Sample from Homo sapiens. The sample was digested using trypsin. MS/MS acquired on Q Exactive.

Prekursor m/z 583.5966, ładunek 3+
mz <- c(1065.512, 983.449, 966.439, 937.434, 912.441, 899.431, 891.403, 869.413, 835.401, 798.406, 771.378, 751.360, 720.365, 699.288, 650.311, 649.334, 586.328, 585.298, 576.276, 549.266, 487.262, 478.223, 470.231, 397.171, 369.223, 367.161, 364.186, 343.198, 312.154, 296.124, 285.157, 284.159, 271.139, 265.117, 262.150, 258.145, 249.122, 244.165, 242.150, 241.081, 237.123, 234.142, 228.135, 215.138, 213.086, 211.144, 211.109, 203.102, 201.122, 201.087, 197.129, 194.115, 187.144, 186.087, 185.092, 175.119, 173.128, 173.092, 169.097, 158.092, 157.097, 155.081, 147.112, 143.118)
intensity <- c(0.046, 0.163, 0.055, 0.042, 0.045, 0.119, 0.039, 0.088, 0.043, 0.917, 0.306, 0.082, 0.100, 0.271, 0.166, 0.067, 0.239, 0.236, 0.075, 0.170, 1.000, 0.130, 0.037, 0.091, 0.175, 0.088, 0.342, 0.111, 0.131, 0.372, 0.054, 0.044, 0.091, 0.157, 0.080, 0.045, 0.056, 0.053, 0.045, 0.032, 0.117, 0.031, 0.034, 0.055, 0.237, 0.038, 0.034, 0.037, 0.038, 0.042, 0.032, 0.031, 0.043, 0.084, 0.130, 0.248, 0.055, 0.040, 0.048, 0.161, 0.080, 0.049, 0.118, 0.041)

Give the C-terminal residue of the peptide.
The residue is arginine (R).

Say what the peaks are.
175.119 (y1 +R) | 262.150 (y2 +S) | 478.223 (y4 +SE) | 549.266 (y5 +A) | 650.311 (y6 +T) | 751.360 (y7 +T) | 937.434 (y9 +DA) | 699.288 (b7) | 158.092 (y1-17)

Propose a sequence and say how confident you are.
* C[Carbamidomethyl]PASEPGLDATTASESR (prob. 0.99)

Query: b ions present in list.
b7.

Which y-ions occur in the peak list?
y1, y2, y4, y5, y6, y7 and y9.

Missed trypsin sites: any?
None were missed.